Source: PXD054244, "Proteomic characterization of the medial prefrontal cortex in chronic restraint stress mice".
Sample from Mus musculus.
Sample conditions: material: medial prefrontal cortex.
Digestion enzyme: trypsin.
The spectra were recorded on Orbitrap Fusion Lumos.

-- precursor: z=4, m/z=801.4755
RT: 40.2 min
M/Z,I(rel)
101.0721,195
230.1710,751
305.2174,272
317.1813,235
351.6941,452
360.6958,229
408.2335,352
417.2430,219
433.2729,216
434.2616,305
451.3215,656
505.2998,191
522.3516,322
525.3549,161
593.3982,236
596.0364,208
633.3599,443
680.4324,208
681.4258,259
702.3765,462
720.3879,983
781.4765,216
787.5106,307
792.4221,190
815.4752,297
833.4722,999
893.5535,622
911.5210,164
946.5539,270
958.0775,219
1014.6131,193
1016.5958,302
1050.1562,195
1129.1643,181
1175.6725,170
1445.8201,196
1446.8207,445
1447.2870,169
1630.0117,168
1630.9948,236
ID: [TMTpro]-EAQSLISAAIEPDK[TMTpro]K[TMTpro]EEK[TMTpro], secure
PTMs: a TMTpro tag on the N-terminus, a TMTpro tag on K14, a TMTpro tag on K15 and a TMTpro tag on K18
Molecular formula: C117[13C]28H244N26[15N]8O44
Calculated mass: 3201.8603 Da
Precursor mass error: +3.9 ppm
Matched intensity: 52%
Bonds covered: 11 of 17
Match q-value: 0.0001
Measured neutral mass: 3201.873 Da
Fragment ions: 101.0721 = immonium Q; 305.2174 = intact tag; 434.2616 = b1; 451.3215 = y1; 505.2998 = b2; 596.0364 = y7^3; 633.3599 = b3; 702.3765 = b4-18; 720.3879 = b4; 787.5106 = y5^2; 833.4722 = b5; 893.5535 = y7^2; 946.5539 = b6; 958.0775 = y8^2; 1014.6131 = y9^2; 1129.1643 = y12^2; 1175.6725 = b9